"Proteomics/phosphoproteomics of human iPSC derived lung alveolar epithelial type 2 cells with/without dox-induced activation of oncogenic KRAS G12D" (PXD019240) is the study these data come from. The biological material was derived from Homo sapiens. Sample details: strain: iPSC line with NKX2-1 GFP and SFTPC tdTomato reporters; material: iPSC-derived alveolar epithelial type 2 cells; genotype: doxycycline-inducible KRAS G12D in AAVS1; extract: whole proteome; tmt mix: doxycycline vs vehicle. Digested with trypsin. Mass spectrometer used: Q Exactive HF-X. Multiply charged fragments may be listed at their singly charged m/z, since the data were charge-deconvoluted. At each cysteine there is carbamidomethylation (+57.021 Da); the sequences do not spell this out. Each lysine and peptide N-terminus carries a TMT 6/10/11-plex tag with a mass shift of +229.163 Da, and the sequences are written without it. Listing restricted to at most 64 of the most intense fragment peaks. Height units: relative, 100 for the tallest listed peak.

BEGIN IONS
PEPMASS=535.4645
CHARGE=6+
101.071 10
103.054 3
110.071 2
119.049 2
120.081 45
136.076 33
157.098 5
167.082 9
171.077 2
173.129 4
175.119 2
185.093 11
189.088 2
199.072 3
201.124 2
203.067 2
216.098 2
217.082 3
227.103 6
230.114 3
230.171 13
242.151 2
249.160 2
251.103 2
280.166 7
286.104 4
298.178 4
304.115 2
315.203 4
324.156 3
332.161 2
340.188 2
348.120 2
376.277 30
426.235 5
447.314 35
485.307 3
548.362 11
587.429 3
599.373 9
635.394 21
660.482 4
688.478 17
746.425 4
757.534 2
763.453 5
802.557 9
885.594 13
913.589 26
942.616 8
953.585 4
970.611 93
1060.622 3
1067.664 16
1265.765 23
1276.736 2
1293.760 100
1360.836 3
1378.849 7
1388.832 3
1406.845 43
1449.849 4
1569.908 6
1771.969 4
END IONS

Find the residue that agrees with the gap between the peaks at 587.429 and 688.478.
Difference 101.049, in line with threonine (T) (residue mass 101.048).

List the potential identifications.
KTPQGPPEIYSDTQFPSLQSTAK, very high, 99%

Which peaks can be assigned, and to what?
imm(Q) = 101.071, imm(F) = 120.081, imm(Y) = 136.076, internal-PS-CO = 157.098, internal-PS-H2O = 167.082, internal-ST-H2O = 171.077, internal-SL-CO = 173.129, internal-PS = 185.093, internal-ST = 189.088, internal-DT-H2O = 199.072, internal-SL = 201.124, internal-SD = 203.067, internal-QS = 216.098, internal-DT = 217.082, internal-PE = 227.103, internal-TQ = 230.114, cleaved tag = 230.171, internal-LQ = 242.151, internal-YS = 251.103, internal-PSL-H2O = 280.166, internal-SDT-H2O = 286.104, internal-PSL = 298.178, internal-SDT = 304.115, internal-PPE = 324.156, internal-FPS = 332.161, internal-PEI = 340.188, y1 = 376.277, internal-PSLQ = 426.235, y2 = 447.314, y3 = 548.362, b1 = 587.429, y4 = 635.394, a2 = 660.482, b2 = 688.478, y5-NH3 = 746.425, a3 = 757.534, y5 = 763.453, a4 = 885.594, b4 = 913.589, a5 = 942.616, b5-NH3 = 953.585, b5 = 970.611, y8 = 1060.622, b6 = 1067.664, a8 = 1265.765, b8-NH3 = 1276.736, b8 = 1293.760, a9 = 1378.849, b9-H2O = 1388.832, b9 = 1406.845, b10 = 1569.908, b12 = 1771.969

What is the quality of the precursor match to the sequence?
m/z (calc) = 535.4645; error = +0.1 ppm.

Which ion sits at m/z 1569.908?
The peak at m/z 1569.908 comes from b10, that is, the first 10 residues (KTPQGPPEIY), charge 1+.

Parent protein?
Protein CDV3 homolog (CDV3, Q9UKY7), residues 181 to 203.

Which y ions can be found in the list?
y1, y2, y3, y4, y5 and y8.